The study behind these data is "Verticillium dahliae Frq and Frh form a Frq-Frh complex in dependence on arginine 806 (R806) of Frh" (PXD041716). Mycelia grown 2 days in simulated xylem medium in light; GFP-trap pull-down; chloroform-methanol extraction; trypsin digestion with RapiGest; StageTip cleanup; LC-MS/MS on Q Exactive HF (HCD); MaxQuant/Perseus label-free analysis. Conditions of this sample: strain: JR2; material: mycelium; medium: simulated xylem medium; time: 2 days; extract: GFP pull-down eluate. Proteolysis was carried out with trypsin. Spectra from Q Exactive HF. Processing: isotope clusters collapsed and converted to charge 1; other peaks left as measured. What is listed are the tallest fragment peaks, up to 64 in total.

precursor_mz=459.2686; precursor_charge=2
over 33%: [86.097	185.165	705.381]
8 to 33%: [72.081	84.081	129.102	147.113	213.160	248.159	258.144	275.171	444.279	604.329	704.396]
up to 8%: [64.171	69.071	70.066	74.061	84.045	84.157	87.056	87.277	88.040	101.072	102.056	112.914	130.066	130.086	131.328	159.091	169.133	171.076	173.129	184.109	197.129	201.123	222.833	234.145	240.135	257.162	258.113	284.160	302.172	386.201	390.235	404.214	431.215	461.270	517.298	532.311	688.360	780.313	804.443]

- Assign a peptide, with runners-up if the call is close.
  IVTSIEQK (confident)

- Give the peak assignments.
  185.17: a2
86.10: imm L/I
705.38: y6
213.16: b2
72.08: imm V
129.10: y1-H2O
604.33: y5
275.17: y2
147.11: y1
258.14: y2-NH3
84.08: imm K-NH3
386.20: y3-H2O
84.05: imm E-H2O
804.44: y7
517.30: y4
284.16: TSI-H2O internal
404.21: y3
257.16: y2-H2O
101.07: imm Q
130.09: y1-NH3
173.13: VT-CO internal
431.22: TSIE internal
102.06: imm E
201.12: VT internal
74.06: imm T
302.17: TSI internal